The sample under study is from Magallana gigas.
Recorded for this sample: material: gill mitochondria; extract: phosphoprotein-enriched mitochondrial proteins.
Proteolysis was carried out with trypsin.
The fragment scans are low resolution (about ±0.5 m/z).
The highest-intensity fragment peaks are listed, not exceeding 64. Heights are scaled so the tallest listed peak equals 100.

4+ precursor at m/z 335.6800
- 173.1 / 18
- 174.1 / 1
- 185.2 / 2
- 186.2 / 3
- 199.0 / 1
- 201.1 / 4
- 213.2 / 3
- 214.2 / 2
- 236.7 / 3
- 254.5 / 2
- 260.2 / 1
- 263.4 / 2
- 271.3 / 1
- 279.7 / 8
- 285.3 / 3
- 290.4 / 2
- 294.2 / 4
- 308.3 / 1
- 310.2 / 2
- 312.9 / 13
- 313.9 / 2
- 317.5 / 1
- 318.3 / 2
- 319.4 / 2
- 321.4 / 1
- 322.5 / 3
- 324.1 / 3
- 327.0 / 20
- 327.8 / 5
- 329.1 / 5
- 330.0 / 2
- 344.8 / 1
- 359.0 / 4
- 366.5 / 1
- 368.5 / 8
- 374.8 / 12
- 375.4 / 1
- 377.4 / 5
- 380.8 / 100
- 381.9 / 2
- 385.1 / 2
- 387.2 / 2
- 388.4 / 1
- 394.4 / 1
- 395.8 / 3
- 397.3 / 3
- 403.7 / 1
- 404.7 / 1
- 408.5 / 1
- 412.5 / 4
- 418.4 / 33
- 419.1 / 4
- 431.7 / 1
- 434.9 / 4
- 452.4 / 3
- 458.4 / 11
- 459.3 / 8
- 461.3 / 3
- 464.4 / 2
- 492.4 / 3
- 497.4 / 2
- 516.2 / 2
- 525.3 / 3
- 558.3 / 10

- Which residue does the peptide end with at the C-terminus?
  Lysine (K).

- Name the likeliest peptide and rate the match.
  1. SLRDDEVQHIK [99%]

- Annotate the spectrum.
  [(173.1, "a2"), (201.1, "b2"), (312.9, "y5^2+"), (374.8, "y9-H2O^3+"), (380.8, "y9^3+"), (397.3, "y3"), (418.4, "y10^3+"), (525.3, "y4")]